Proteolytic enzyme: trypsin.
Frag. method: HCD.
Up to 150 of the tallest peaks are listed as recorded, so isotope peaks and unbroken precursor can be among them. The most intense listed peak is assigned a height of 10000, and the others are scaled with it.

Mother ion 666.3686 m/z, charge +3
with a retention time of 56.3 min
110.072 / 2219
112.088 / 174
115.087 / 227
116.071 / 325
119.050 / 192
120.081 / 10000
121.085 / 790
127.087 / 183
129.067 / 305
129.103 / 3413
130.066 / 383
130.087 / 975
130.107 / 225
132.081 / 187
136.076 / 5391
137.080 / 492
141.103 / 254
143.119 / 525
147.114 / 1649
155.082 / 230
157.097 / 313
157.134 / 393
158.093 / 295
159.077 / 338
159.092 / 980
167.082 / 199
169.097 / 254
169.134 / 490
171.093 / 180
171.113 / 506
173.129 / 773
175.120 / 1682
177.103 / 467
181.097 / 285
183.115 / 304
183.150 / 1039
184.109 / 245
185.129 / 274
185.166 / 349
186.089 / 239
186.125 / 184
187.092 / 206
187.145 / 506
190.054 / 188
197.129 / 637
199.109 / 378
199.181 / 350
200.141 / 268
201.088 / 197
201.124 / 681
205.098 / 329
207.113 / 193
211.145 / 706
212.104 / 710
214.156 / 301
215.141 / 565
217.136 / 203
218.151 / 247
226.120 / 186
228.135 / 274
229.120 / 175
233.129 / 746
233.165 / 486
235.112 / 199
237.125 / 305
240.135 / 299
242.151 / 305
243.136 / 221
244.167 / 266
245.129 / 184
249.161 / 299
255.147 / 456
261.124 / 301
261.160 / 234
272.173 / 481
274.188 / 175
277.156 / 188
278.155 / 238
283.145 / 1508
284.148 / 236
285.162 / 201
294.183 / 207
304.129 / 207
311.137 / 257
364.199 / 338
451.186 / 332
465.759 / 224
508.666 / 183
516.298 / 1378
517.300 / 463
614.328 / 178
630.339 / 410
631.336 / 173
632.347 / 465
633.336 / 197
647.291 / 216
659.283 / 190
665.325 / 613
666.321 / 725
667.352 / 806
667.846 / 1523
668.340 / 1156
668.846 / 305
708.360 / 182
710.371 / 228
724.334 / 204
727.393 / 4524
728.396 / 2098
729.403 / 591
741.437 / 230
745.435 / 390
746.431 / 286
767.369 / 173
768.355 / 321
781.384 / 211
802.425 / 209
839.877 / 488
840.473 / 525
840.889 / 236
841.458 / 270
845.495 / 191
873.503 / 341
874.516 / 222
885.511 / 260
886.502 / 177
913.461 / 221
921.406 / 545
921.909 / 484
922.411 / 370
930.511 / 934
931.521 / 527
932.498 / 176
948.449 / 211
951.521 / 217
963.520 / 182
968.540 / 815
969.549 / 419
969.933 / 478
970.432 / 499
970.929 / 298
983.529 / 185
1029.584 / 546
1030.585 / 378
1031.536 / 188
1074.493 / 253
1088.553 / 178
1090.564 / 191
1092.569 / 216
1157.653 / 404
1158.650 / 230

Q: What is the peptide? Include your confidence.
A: KVFQEIQGVQLPNPFPR
Match confidence: 0.99

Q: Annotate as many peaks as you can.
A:
mz,ion
112.088,R-17 immonium
120.081,F immonium
121.085,F immonium M+1
158.093,y1-17
175.120,y1
211.145,b2-17
255.147,y2-17
272.173,y2
364.199,y6(2+)
465.759,b8(2+)
516.298,y4
517.300,y4 M+1
614.328,b5-18
630.339,y5
631.336,y5 M+1
632.347,b5
710.371,y6-17
727.393,y6
728.396,y6 M+1
729.403,y6 M+2
745.435,b6
840.473,y7
930.511,b8
931.521,b8 M+1
951.521,y8-17
968.540,y8
969.549,y8 M+1
1029.584,b9
1030.585,b9 M+1
1157.653,b10
1158.650,b10 M+1

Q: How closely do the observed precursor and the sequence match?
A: The theoretical value, m/z 666.3704, yields a relative error of -2.7 ppm.

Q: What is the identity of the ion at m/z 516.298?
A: What appears at m/z 516.298 is y4, namely the last 4 residues (PFPR), charge 1+.

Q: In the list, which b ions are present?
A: b5, b6, b8, b9 and b10.

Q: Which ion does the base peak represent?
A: What appears at m/z 120.081 is F immonium, namely the immonium ion of phenylalanine.